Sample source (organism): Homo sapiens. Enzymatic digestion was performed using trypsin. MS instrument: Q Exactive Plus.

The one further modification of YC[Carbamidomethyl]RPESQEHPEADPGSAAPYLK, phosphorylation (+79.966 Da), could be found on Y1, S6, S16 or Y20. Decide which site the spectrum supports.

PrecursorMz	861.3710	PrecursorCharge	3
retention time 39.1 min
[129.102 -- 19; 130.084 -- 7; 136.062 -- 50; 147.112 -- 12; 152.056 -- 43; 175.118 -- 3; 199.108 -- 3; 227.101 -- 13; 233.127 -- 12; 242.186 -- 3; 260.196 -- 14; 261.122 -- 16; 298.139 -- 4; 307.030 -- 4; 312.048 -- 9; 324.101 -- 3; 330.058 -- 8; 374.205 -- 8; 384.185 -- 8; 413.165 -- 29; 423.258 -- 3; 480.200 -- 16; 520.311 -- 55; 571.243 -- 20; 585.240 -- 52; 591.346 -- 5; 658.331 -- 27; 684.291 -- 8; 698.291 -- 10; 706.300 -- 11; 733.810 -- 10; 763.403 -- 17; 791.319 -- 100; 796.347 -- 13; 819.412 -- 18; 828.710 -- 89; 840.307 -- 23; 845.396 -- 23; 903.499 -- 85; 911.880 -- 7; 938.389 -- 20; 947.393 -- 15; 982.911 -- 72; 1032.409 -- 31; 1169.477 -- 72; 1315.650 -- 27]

The peptide is YC[Carbamidomethyl]RPES[Phospho]QEHPEADPGSAAPYLK; the site is S6. ion(s): b2 at 324.101, b3 at 480.200 and b5 at 706.300 | fits: S6 | does not fit: Y1. The ion evidence from y13^2 at 658.331, y9 at 903.499 and y13 at 1315.650 matches a modified S6 and not a modification on S16. The fragment evidence, y4 at 520.311, y9 at 903.499 and y13 at 1315.650, agrees with S6 but not with Y20.

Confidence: confident
Peak identities: {"y1-H2O": 129.102, "y1-NH3": 130.084, "y1": 147.112, "internal-PE-CO": 199.108, "internal-PE": 227.101, "internal-PY-CO": 233.127, "y2-H2O": 242.186, "y2": 260.196, "internal-PY": 261.122, "internal-PEA": 298.139, "b2": 324.101, "internal-PYL": 374.205, "internal-PGSAA": 384.185, "internal-PEAD": 413.165, "y3": 423.258, "b3": 480.200, "y4": 520.311, "b9-H3PO4^2": 585.240, "y5": 591.346, "y13^2": 658.331, "b11-H3PO4^2": 698.291, "b5": 706.300, "b12-H3PO4^2": 733.810, "b13-H3PO4^2": 791.319, "precursor-H3PO4^3": 828.710, "b13^2": 840.307, "y9": 903.499, "b16-H3PO4^2": 911.880, "b17-H3PO4^2": 947.393, "b18-H3PO4^2": 982.911, "b8-H3PO4": 1032.409, "b9-H3PO4": 1169.477, "y13": 1315.650}